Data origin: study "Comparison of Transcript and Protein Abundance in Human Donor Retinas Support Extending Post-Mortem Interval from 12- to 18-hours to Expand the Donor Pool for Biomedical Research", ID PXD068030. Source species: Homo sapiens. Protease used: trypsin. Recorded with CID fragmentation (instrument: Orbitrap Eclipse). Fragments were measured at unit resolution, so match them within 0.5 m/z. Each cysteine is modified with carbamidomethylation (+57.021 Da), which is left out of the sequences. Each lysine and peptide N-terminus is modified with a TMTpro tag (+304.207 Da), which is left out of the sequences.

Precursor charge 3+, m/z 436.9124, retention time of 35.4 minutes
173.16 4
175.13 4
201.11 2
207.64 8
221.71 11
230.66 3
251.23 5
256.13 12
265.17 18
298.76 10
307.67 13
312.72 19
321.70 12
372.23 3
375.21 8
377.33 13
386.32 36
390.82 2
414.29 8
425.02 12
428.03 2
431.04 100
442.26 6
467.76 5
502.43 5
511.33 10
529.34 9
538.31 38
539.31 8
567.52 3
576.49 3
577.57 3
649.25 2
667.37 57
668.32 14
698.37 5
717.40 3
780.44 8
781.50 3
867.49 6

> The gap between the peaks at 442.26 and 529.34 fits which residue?
Measured gap 87.08 versus residue mass 87.03: a match to serine (S).

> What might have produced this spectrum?
HSLEYSLR (confidence 99%)

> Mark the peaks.
175.13 is y1; 221.71 is b1²⁺; 265.17 is b2²⁺; 321.70 is b3²⁺; 375.21 is y3; 377.33 is b4-H2O²⁺; 386.32 is b4²⁺; 390.82 is y6²⁺; 414.29 is a1; 431.04 is precursor-H2O³⁺; 442.26 is b1; 467.76 is b5²⁺; 502.43 is b6-H2O²⁺; 511.33 is b6²⁺ or b2-H2O; 529.34 is b2; 538.31 is y4; 539.31 is y4 isotope; 667.37 is y5; 668.32 is y5 isotope; 780.44 is y6; 781.50 is y6 isotope; 867.49 is y7